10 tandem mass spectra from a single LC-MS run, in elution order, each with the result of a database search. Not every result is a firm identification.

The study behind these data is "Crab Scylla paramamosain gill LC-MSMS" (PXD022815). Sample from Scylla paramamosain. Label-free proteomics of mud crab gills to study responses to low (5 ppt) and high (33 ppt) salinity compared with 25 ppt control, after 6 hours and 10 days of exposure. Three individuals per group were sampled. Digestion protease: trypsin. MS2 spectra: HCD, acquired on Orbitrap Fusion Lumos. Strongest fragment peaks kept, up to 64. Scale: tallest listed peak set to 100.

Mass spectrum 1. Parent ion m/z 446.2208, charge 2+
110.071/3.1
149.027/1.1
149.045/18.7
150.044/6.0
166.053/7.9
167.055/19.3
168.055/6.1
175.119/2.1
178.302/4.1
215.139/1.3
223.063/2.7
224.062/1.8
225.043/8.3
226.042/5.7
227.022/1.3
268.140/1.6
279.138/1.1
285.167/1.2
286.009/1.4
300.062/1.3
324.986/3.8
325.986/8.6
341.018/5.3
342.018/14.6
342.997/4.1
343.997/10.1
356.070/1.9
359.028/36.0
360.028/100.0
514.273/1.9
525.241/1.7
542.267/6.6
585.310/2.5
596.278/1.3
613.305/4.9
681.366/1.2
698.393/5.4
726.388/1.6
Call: QRQEALM[Oxidation]
Confidence: fair
Observed mass: 890.427 Da
Labelled peaks:
110.071/3.1 [?]
149.027/1.1 [?]
149.045/18.7 [?]
150.044/6.0 [?]
166.053/7.9 [y1]
167.055/19.3 [?]
168.055/6.1 [?]
175.119/2.1 [?]
178.302/4.1 [?]
215.139/1.3 [y2-CH4SO]
223.063/2.7 [?]
224.062/1.8 [?]
225.043/8.3 [?]
226.042/5.7 [?]
227.022/1.3 [?]
268.140/1.6 [b2-NH3]
279.138/1.1 [y2]
285.167/1.2 [b2]
286.009/1.4 [?]
300.062/1.3 [?]
324.986/3.8 [?]
325.986/8.6 [?]
341.018/5.3 [?]
342.018/14.6 [?]
342.997/4.1 [?]
343.997/10.1 [?]
356.070/1.9 [?]
359.028/36.0 [?]
360.028/100.0 [?]
514.273/1.9 [a4]
525.241/1.7 [b4-NH3]
542.267/6.6 [b4]
585.310/2.5 [a5]
596.278/1.3 [b5-NH3]
613.305/4.9 [b5]
681.366/1.2 [?]
698.393/5.4 [a6]
726.388/1.6 [b6]

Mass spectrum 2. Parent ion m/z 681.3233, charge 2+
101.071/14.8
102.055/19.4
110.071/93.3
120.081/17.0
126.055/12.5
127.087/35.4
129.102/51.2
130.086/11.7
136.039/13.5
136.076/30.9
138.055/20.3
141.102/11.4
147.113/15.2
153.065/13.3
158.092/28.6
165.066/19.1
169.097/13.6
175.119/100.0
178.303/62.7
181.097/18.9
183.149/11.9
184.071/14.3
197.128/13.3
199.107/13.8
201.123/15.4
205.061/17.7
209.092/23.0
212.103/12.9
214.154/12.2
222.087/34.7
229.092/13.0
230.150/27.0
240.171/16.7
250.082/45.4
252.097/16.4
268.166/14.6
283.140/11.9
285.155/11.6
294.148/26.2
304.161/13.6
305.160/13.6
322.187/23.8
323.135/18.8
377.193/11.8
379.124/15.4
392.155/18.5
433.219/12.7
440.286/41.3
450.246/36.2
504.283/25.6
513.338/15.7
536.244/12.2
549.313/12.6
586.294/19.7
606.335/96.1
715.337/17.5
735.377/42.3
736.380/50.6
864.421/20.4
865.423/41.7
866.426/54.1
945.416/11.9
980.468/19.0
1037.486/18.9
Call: QLNQYEAPNER
Confidence: tentative
Observed mass: 1360.632 Da
Labelled peaks:
101.071/14.8 [a1]
102.055/19.4 [E immonium]
110.071/93.3 [?]
120.081/17.0 [?]
126.055/12.5 [?]
127.087/35.4 [?]
129.102/51.2 [?]
130.086/11.7 [?]
136.039/13.5 [?]
136.076/30.9 [Y immonium]
138.055/20.3 [?]
141.102/11.4 [?]
147.113/15.2 [?]
153.065/13.3 [?]
158.092/28.6 [y1-NH3]
165.066/19.1 [?]
169.097/13.6 [?]
175.119/100.0 [y1]
178.303/62.7 [?]
181.097/18.9 [?]
183.149/11.9 [?]
184.071/14.3 [?]
197.128/13.3 [?]
199.107/13.8 [?]
201.123/15.4 [?]
205.061/17.7 [?]
209.092/23.0 [?]
212.103/12.9 [?]
214.154/12.2 [a2]
222.087/34.7 [?]
229.092/13.0 [?]
230.150/27.0 [?]
240.171/16.7 [?]
250.082/45.4 [?]
252.097/16.4 [?]
268.166/14.6 [?]
283.140/11.9 [?]
285.155/11.6 [?]
294.148/26.2 [?]
304.161/13.6 [y2]
305.160/13.6 [?]
322.187/23.8 [?]
323.135/18.8 [?]
377.193/11.8 [?]
379.124/15.4 [?]
392.155/18.5 [?]
433.219/12.7 [?]
440.286/41.3 [?]
450.246/36.2 [?]
504.283/25.6 [?]
513.338/15.7 [?]
536.244/12.2 [?]
549.313/12.6 [?]
586.294/19.7 [y5]
606.335/96.1 [?]
715.337/17.5 [y6]
735.377/42.3 [?]
736.380/50.6 [?]
864.421/20.4 [?]
865.423/41.7 [?]
866.426/54.1 [?]
945.416/11.9 [?]
980.468/19.0 [?]
1037.486/18.9 [?]

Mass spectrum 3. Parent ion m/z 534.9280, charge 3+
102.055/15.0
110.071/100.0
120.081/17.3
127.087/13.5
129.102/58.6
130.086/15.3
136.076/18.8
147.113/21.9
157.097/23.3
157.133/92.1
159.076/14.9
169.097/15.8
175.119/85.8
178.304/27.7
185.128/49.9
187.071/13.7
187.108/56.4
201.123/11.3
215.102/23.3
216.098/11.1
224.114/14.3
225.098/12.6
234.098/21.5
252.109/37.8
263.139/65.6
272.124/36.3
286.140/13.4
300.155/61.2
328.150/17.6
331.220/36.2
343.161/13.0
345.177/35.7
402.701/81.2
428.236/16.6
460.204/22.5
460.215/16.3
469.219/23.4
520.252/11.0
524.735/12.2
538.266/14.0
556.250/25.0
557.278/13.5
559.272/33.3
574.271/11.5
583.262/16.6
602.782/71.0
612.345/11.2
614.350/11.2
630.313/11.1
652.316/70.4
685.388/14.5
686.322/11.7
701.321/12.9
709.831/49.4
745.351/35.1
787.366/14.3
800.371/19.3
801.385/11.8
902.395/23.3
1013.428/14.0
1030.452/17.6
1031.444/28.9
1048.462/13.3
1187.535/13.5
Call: LADVGVEN[Deamidated]TEENRR
Confidence: good
Next best: LADVGVENTEEN[Deamidated]RR, speculative
Too few site-determining ions to place the modification firmly.
Molecular formula: C64H107N21O27 | Calculated mass: 1601.7645 Da | Precursor mass error: -1.5 ppm | Intensity explained: 61% | Backbone bonds with an ion: 10 of 13 | Observed mass: 1601.762 Da
Labelled peaks for the leading candidate:
102.055/15.0 [E immonium]
110.071/100.0 [?]
120.081/17.3 [?]
127.087/13.5 [?]
129.102/58.6 [int. VG-CO]
130.086/15.3 [?]
136.076/18.8 [?]
147.113/21.9 [?]
157.097/23.3 [int. VG]
157.133/92.1 [a2]
159.076/14.9 [int. AD-CO]
169.097/15.8 [?]
175.119/85.8 [y1]
178.304/27.7 [?]
185.128/49.9 [b2]
187.071/13.7 [int. AD]
187.108/56.4 [int. DV-CO]
201.123/11.3 [?]
215.102/23.3 [int. DV]
216.098/11.1 [?]
224.114/14.3 [?]
225.098/12.6 [?]
234.098/21.5 [?]
252.109/37.8 [?]
263.139/65.6 [?]
272.124/36.3 [int. DVG]
286.140/13.4 [int. ADV]
300.155/61.2 [b3]
328.150/17.6 [?]
331.220/36.2 [y2]
343.161/13.0 [int. ADVG]
345.177/35.7 [?]
402.701/81.2 [y6^2+]
428.236/16.6 [y3-NH3]
460.204/22.5 [?]
460.215/16.3 [y7^2+]
469.219/23.4 [?]
520.252/11.0 [?]
524.735/12.2 [y8^2+]
538.266/14.0 [?]
556.250/25.0 [?]
557.278/13.5 [y4-NH3]
559.272/33.3 [?]
574.271/11.5 [y9^2+]
583.262/16.6 [?]
602.782/71.0 [y10^2+]
612.345/11.2 [?]
614.350/11.2 [?]
630.313/11.1 [?]
652.316/70.4 [y11^2+]
685.388/14.5 [?]
686.322/11.7 [y5-NH3]
701.321/12.9 [y12-NH3^2+]
709.831/49.4 [y12^2+]
745.351/35.1 [y13^2+]
787.366/14.3 [y6-NH3]
800.371/19.3 [?]
801.385/11.8 [?]
902.395/23.3 [y7-NH3]
1013.428/14.0 [?]
1030.452/17.6 [y8-H2O]
1031.444/28.9 [y8-NH3]
1048.462/13.3 [y8]
1187.535/13.5 [y10-NH3]

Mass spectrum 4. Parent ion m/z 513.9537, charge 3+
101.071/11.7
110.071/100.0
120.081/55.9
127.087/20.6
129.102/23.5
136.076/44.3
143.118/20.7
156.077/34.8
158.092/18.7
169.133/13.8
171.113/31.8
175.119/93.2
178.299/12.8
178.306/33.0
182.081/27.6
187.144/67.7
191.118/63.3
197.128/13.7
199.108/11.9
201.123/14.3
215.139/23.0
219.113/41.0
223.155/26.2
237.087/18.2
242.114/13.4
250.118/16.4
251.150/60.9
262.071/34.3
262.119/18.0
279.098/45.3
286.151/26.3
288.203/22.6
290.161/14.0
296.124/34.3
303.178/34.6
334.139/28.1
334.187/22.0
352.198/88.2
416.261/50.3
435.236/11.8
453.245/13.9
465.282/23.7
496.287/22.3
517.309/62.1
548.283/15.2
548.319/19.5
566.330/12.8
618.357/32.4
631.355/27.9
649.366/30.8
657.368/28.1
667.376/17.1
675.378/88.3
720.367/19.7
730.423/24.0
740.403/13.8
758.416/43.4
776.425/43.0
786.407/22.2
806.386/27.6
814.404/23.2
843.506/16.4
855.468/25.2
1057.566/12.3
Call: TIHLTTPTGTTIQR
Confidence: firm
Molecular formula: C66H114N20O22 | Calculated mass: 1538.8417 Da | Precursor mass error: -1.5 ppm | Intensity explained: 55% | Backbone bonds with an ion: 12 of 13 | Observed mass: 1538.839 Da
Labelled peaks:
101.071/11.7 [Q immonium]
110.071/100.0 [H immonium]
120.081/55.9 [?]
127.087/20.6 [?]
129.102/23.5 [?]
136.076/44.3 [?]
143.118/20.7 [?]
156.077/34.8 [?]
158.092/18.7 [y1-NH3]
169.133/13.8 [?]
171.113/31.8 [int. TP-CO]
175.119/93.2 [y1]
178.299/12.8 [?]
178.306/33.0 [?]
182.081/27.6 [?]
187.144/67.7 [a2]
191.118/63.3 [?]
197.128/13.7 [b2-H2O]
199.108/11.9 [int. TP]
201.123/14.3 [?]
215.139/23.0 [b2]
219.113/41.0 [?]
223.155/26.2 [int. IH-CO]
237.087/18.2 [?]
242.114/13.4 [?]
250.118/16.4 [?]
251.150/60.9 [int. IH]
262.071/34.3 [?]
262.119/18.0 [?]
279.098/45.3 [?]
286.151/26.3 [y2-NH3]
288.203/22.6 [?]
290.161/14.0 [?]
296.124/34.3 [?]
303.178/34.6 [y2]
334.139/28.1 [?]
334.187/22.0 [?]
352.198/88.2 [b3]
416.261/50.3 [y3]
435.236/11.8 [?]
453.245/13.9 [int. HLTT]
465.282/23.7 [b4]
496.287/22.3 [?]
517.309/62.1 [y4]
548.283/15.2 [?]
548.319/19.5 [b5-H2O]
566.330/12.8 [b5]
618.357/32.4 [y5]
631.355/27.9 [?]
649.366/30.8 [b6-H2O]
657.368/28.1 [y6-H2O]
667.376/17.1 [b6]
675.378/88.3 [y6]
720.367/19.7 [?]
730.423/24.0 [?]
740.403/13.8 [?]
758.416/43.4 [y7-H2O]
776.425/43.0 [y7]
786.407/22.2 [?]
806.386/27.6 [?]
814.404/23.2 [?]
843.506/16.4 [?]
855.468/25.2 [y8-H2O]
1057.566/12.3 [y10-H2O]

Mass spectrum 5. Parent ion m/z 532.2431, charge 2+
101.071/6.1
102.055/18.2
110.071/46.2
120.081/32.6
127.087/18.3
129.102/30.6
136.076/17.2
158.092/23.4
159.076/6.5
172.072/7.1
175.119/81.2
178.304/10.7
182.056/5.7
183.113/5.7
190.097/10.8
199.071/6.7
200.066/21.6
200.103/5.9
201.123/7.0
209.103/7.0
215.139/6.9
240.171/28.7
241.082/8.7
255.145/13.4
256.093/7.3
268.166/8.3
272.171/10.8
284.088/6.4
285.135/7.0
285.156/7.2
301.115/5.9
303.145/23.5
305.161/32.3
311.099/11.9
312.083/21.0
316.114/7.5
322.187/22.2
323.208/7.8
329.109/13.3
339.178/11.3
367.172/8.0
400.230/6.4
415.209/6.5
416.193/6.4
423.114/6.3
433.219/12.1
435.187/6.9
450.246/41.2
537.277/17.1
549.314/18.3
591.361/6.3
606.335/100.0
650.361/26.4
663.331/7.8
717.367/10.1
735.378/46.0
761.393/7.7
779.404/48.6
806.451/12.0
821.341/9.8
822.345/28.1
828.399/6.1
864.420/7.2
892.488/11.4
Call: [Formyl]-GNEEGVQFR
Confidence: good
Molecular formula: C44H66N14O17 | Calculated mass: 1062.4730 Da | Precursor mass error: -1.3 ppm | Intensity explained: 51% | Backbone bonds with an ion: 7 of 8 | Observed mass: 1062.472 Da
Labelled peaks:
101.071/6.1 [Q immonium]
102.055/18.2 [E immonium]
110.071/46.2 [?]
120.081/32.6 [F immonium]
127.087/18.3 [?]
129.102/30.6 [?]
136.076/17.2 [?]
158.092/23.4 [y1-NH3]
159.076/6.5 [?]
172.072/7.1 [a2]
175.119/81.2 [y1]
178.304/10.7 [?]
182.056/5.7 [b2-H2O]
183.113/5.7 [?]
190.097/10.8 [?]
199.071/6.7 [?]
200.066/21.6 [b2]
200.103/5.9 [?]
201.123/7.0 [?]
209.103/7.0 [?]
215.139/6.9 [?]
240.171/28.7 [?]
241.082/8.7 [?]
255.145/13.4 [?]
256.093/7.3 [?]
268.166/8.3 [?]
272.171/10.8 [?]
284.088/6.4 [?]
285.135/7.0 [?]
285.156/7.2 [int. GVQ]
301.115/5.9 [a3]
303.145/23.5 [?]
305.161/32.3 [y2-NH3]
311.099/11.9 [b3-H2O]
312.083/21.0 [b3-NH3]
316.114/7.5 [int. EEG]
322.187/22.2 [y2]
323.208/7.8 [?]
329.109/13.3 [b3]
339.178/11.3 [?]
367.172/8.0 [?]
400.230/6.4 [?]
415.209/6.5 [?]
416.193/6.4 [?]
423.114/6.3 [?]
433.219/12.1 [y3-NH3]
435.187/6.9 [?]
450.246/41.2 [y3]
537.277/17.1 [?]
549.314/18.3 [y4]
591.361/6.3 [?]
606.335/100.0 [y5]
650.361/26.4 [?]
663.331/7.8 [?]
717.367/10.1 [y6-H2O]
735.378/46.0 [y6]
761.393/7.7 [?]
779.404/48.6 [?]
806.451/12.0 [?]
821.341/9.8 [?]
822.345/28.1 [?]
828.399/6.1 [?]
864.420/7.2 [y7]
892.488/11.4 [?]

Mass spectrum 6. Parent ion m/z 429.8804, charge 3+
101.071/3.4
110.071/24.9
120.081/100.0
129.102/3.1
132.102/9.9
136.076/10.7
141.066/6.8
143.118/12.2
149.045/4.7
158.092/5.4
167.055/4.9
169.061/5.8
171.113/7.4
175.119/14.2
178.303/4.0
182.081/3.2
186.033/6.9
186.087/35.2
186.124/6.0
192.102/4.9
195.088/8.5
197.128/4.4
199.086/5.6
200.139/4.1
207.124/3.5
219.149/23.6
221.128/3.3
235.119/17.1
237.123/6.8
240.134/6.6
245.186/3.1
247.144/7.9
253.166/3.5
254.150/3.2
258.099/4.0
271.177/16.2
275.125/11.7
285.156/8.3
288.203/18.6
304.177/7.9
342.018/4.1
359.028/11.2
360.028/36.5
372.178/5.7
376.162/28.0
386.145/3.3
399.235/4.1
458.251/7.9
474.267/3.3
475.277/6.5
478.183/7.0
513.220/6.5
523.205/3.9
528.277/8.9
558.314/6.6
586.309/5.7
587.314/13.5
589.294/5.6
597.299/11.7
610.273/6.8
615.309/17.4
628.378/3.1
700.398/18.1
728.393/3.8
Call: FVANVFPHHGY
Confidence: tentative
Observed mass: 1286.619 Da
Labelled peaks:
101.071/3.4 [?]
110.071/24.9 [H immonium]
120.081/100.0 [F immonium]
129.102/3.1 [?]
132.102/9.9 [?]
136.076/10.7 [Y immonium]
141.066/6.8 [?]
143.118/12.2 [?]
149.045/4.7 [?]
158.092/5.4 [?]
167.055/4.9 [?]
169.061/5.8 [?]
171.113/7.4 [?]
175.119/14.2 [?]
178.303/4.0 [?]
182.081/3.2 [y1]
186.033/6.9 [?]
186.087/35.2 [?]
186.124/6.0 [?]
192.102/4.9 [?]
195.088/8.5 [?]
197.128/4.4 [?]
199.086/5.6 [?]
200.139/4.1 [?]
207.124/3.5 [?]
219.149/23.6 [a2]
221.128/3.3 [?]
235.119/17.1 [?]
237.123/6.8 [?]
240.134/6.6 [?]
245.186/3.1 [?]
247.144/7.9 [b2]
253.166/3.5 [?]
254.150/3.2 [?]
258.099/4.0 [?]
271.177/16.2 [?]
275.125/11.7 [?]
285.156/8.3 [int. VAN]
288.203/18.6 [?]
304.177/7.9 [?]
342.018/4.1 [?]
359.028/11.2 [?]
360.028/36.5 [?]
372.178/5.7 [int. PHH]
376.162/28.0 [y3]
386.145/3.3 [?]
399.235/4.1 [?]
458.251/7.9 [?]
474.267/3.3 [?]
475.277/6.5 [?]
478.183/7.0 [?]
513.220/6.5 [y4]
523.205/3.9 [?]
528.277/8.9 [?]
558.314/6.6 [?]
586.309/5.7 [?]
587.314/13.5 [?]
589.294/5.6 [?]
597.299/11.7 [?]
610.273/6.8 [y5]
615.309/17.4 [?]
628.378/3.1 [?]
700.398/18.1 [?]
728.393/3.8 [?]

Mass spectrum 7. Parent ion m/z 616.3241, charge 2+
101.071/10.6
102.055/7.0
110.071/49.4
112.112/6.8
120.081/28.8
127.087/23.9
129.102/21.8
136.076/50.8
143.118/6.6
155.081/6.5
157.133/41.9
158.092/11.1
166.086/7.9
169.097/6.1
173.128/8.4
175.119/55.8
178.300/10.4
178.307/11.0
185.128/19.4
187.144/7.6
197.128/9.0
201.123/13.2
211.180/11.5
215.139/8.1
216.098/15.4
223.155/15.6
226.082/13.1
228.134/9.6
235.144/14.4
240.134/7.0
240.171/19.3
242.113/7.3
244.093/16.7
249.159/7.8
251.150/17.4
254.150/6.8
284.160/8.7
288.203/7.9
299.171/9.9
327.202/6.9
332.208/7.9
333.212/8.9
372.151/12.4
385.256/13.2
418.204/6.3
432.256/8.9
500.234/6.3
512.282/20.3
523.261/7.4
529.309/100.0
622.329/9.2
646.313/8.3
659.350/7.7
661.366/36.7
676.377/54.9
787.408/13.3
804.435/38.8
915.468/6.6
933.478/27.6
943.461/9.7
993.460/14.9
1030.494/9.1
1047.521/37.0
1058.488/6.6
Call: ALNEQFPGSLR
Confidence: firm
Molecular formula: C54H86N16O17 | Calculated mass: 1230.6357 Da | Precursor mass error: -1.7 ppm | Intensity explained: 59% | Backbone bonds with an ion: 8 of 10 | Observed mass: 1230.634 Da
Labelled peaks:
101.071/10.6 [Q immonium]
102.055/7.0 [E immonium]
110.071/49.4 [?]
112.112/6.8 [?]
120.081/28.8 [F immonium]
127.087/23.9 [int. PG-CO]
129.102/21.8 [?]
136.076/50.8 [?]
143.118/6.6 [?]
155.081/6.5 [int. PG]
157.133/41.9 [a2]
158.092/11.1 [y1-NH3]
166.086/7.9 [?]
169.097/6.1 [?]
173.128/8.4 [int. SL-CO]
175.119/55.8 [y1]
178.300/10.4 [?]
178.307/11.0 [?]
185.128/19.4 [b2]
187.144/7.6 [?]
197.128/9.0 [?]
201.123/13.2 [int. SL]
211.180/11.5 [?]
215.139/8.1 [?]
216.098/15.4 [int. NE-CO]
223.155/15.6 [?]
226.082/13.1 [int. NE-H2O]
228.134/9.6 [int. LN]
235.144/14.4 [?]
240.134/7.0 [?]
240.171/19.3 [?]
242.113/7.3 [int. PGS]
244.093/16.7 [int. NE]
249.159/7.8 [?]
251.150/17.4 [?]
254.150/6.8 [?]
284.160/8.7 [?]
288.203/7.9 [y2]
299.171/9.9 [b3]
327.202/6.9 [?]
332.208/7.9 [?]
333.212/8.9 [?]
372.151/12.4 [int. NEQ]
385.256/13.2 [?]
418.204/6.3 [?]
432.256/8.9 [y4]
500.234/6.3 [?]
512.282/20.3 [y5-NH3]
523.261/7.4 [?]
529.309/100.0 [y5]
622.329/9.2 [?]
646.313/8.3 [?]
659.350/7.7 [y6-NH3]
661.366/36.7 [?]
676.377/54.9 [y6]
787.408/13.3 [y7-NH3]
804.435/38.8 [y7]
915.468/6.6 [y8-H2O]
933.478/27.6 [y8]
943.461/9.7 [?]
993.460/14.9 [?]
1030.494/9.1 [y9-NH3]
1047.521/37.0 [y9]
1058.488/6.6 [?]

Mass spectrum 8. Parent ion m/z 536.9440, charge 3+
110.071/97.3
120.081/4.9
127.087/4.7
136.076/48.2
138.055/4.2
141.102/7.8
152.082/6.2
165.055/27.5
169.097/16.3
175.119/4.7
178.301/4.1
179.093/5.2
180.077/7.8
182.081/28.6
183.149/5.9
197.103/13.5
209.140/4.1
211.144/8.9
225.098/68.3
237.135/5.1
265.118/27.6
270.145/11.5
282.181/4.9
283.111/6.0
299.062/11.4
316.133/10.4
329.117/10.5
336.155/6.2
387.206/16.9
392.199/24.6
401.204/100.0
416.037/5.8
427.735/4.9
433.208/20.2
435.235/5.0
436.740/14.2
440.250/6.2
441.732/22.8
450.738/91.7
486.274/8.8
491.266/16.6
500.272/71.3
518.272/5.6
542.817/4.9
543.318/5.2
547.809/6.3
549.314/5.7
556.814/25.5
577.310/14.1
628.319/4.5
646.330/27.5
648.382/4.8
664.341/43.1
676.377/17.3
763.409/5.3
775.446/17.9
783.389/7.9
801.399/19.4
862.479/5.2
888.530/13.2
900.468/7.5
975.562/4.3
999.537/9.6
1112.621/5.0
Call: HSPLTQHVVLPAM[Oxidation]Y
Confidence: firm
Molecular formula: C73H113N19O20S | Calculated mass: 1607.8130 Da | Precursor mass error: -1.8 ppm | Intensity explained: 81% | Backbone bonds with an ion: 9 of 13 | Observed mass: 1607.810 Da
Labelled peaks:
110.071/97.3 [H immonium]
120.081/4.9 [?]
127.087/4.7 [?]
136.076/48.2 [Y immonium]
138.055/4.2 [?]
141.102/7.8 [int. PA-CO]
152.082/6.2 [?]
165.055/27.5 [?]
169.097/16.3 [int. PA]
175.119/4.7 [?]
178.301/4.1 [?]
179.093/5.2 [?]
180.077/7.8 [?]
182.081/28.6 [y1]
183.149/5.9 [int. PL-CO]
197.103/13.5 [a2]
209.140/4.1 [int. HV-CO]
211.144/8.9 [int. PL]
225.098/68.3 [b2]
237.135/5.1 [int. HV]
265.118/27.6 [y2-CH4SO]
270.145/11.5 [?]
282.181/4.9 [int. LPA]
283.111/6.0 [?]
299.062/11.4 [?]
316.133/10.4 [int. PAM[Oxidation]]
329.117/10.5 [y2]
336.155/6.2 [y3-CH4SO]
387.206/16.9 [?]
392.199/24.6 [b7-H2O^2+]
401.204/100.0 [b7^2+]
416.037/5.8 [?]
427.735/4.9 [?]
433.208/20.2 [y4-CH4SO]
435.235/5.0 [b4]
436.740/14.2 [?]
440.250/6.2 [int. PLTQ]
441.732/22.8 [b8-H2O^2+]
450.738/91.7 [b8^2+]
486.274/8.8 [?]
491.266/16.6 [b9-H2O^2+]
500.272/71.3 [b9^2+]
518.272/5.6 [b5-H2O]
542.817/4.9 [?]
543.318/5.2 [?]
547.809/6.3 [b10-H2O^2+]
549.314/5.7 [?]
556.814/25.5 [b10^2+]
577.310/14.1 [int. PLTQH]
628.319/4.5 [?]
646.330/27.5 [b6-H2O]
648.382/4.8 [?]
664.341/43.1 [b6]
676.377/17.3 [int. PLTQHV]
763.409/5.3 [?]
775.446/17.9 [?]
783.389/7.9 [b7-H2O]
801.399/19.4 [b7]
862.479/5.2 [?]
888.530/13.2 [?]
900.468/7.5 [b8]
975.562/4.3 [?]
999.537/9.6 [b9]
1112.621/5.0 [b10]

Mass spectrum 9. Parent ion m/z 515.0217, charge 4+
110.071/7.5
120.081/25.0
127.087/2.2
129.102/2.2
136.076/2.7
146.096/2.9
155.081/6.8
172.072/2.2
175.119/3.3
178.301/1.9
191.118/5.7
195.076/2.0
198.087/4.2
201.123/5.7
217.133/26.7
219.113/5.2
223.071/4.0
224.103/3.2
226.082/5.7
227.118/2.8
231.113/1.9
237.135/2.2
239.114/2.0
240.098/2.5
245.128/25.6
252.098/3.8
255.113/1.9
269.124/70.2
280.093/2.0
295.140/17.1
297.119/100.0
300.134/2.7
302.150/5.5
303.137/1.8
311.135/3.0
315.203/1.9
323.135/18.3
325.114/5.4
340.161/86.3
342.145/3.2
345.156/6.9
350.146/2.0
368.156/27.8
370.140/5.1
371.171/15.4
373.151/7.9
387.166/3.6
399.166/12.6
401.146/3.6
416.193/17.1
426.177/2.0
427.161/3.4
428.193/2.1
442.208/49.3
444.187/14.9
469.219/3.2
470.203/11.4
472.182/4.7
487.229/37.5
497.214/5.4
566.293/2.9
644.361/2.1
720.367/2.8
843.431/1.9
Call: DIVHTPGVAADLSHIESPAK
Confidence: speculative
Observed mass: 2056.058 Da
Labelled peaks:
110.071/7.5 [H immonium]
120.081/25.0 [?]
127.087/2.2 [?]
129.102/2.2 [y1-H2O]
136.076/2.7 [?]
146.096/2.9 [?]
155.081/6.8 [?]
172.072/2.2 [?]
175.119/3.3 [?]
178.301/1.9 [?]
191.118/5.7 [?]
195.076/2.0 [?]
198.087/4.2 [?]
201.123/5.7 [a2]
217.133/26.7 [?]
219.113/5.2 [?]
223.071/4.0 [?]
224.103/3.2 [?]
226.082/5.7 [?]
227.118/2.8 [?]
231.113/1.9 [?]
237.135/2.2 [?]
239.114/2.0 [?]
240.098/2.5 [?]
245.128/25.6 [?]
252.098/3.8 [?]
255.113/1.9 [?]
269.124/70.2 [?]
280.093/2.0 [?]
295.140/17.1 [?]
297.119/100.0 [?]
300.134/2.7 [?]
302.150/5.5 [?]
303.137/1.8 [?]
311.135/3.0 [?]
315.203/1.9 [y3]
323.135/18.3 [?]
325.114/5.4 [?]
340.161/86.3 [?]
342.145/3.2 [?]
345.156/6.9 [?]
350.146/2.0 [?]
368.156/27.8 [?]
370.140/5.1 [?]
371.171/15.4 [?]
373.151/7.9 [?]
387.166/3.6 [?]
399.166/12.6 [?]
401.146/3.6 [?]
416.193/17.1 [?]
426.177/2.0 [?]
427.161/3.4 [?]
428.193/2.1 [?]
442.208/49.3 [?]
444.187/14.9 [?]
469.219/3.2 [?]
470.203/11.4 [?]
472.182/4.7 [?]
487.229/37.5 [?]
497.214/5.4 [?]
566.293/2.9 [b5]
644.361/2.1 [y6]
720.367/2.8 [b7]
843.431/1.9 [?]

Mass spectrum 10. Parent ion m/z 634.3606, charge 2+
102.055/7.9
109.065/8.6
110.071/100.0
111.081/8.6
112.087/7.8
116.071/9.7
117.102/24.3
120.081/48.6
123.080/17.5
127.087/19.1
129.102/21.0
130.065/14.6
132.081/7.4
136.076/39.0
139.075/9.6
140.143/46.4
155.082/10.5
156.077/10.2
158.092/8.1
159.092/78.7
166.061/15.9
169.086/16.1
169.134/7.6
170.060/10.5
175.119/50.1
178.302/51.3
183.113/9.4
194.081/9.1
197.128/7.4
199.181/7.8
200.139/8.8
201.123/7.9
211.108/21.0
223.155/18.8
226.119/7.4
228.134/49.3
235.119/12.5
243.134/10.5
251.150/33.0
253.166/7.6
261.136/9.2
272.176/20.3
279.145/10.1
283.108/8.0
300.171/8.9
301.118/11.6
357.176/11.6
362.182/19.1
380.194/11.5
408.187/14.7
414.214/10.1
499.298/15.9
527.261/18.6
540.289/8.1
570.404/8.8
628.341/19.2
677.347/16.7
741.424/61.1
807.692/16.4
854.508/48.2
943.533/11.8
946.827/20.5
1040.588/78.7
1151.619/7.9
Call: VQWILENLRP
Confidence: firm
Molecular formula: C59H94N16O15 | Calculated mass: 1266.7085 Da | Precursor mass error: -1.4 ppm | Intensity explained: 33% | Backbone bonds with an ion: 6 of 9 | Observed mass: 1266.707 Da
Labelled peaks:
102.055/7.9 [E immonium]
109.065/8.6 [?]
110.071/100.0 [?]
111.081/8.6 [?]
112.087/7.8 [R-NH3 immonium]
116.071/9.7 [y1]
117.102/24.3 [?]
120.081/48.6 [?]
123.080/17.5 [?]
127.087/19.1 [?]
129.102/21.0 [?]
130.065/14.6 [?]
132.081/7.4 [?]
136.076/39.0 [?]
139.075/9.6 [?]
140.143/46.4 [?]
155.082/10.5 [?]
156.077/10.2 [?]
158.092/8.1 [?]
159.092/78.7 [W immonium]
166.061/15.9 [?]
169.086/16.1 [?]
169.134/7.6 [?]
170.060/10.5 [?]
175.119/50.1 [?]
178.302/51.3 [?]
183.113/9.4 [?]
194.081/9.1 [?]
197.128/7.4 [?]
199.181/7.8 [?]
200.139/8.8 [a2]
201.123/7.9 [?]
211.108/21.0 [b2-NH3]
223.155/18.8 [?]
226.119/7.4 [?]
228.134/49.3 [b2]
235.119/12.5 [?]
243.134/10.5 [?]
251.150/33.0 [?]
253.166/7.6 [?]
261.136/9.2 [?]
272.176/20.3 [?]
279.145/10.1 [?]
283.108/8.0 [?]
300.171/8.9 [?]
301.118/11.6 [?]
357.176/11.6 [int. LEN]
362.182/19.1 [?]
380.194/11.5 [?]
408.187/14.7 [?]
414.214/10.1 [b3]
499.298/15.9 [y4]
527.261/18.6 [?]
540.289/8.1 [?]
570.404/8.8 [?]
628.341/19.2 [y5]
677.347/16.7 [?]
741.424/61.1 [y6]
807.692/16.4 [?]
854.508/48.2 [y7]
943.533/11.8 [?]
946.827/20.5 [?]
1040.588/78.7 [y8]
1151.619/7.9 [y9-NH3]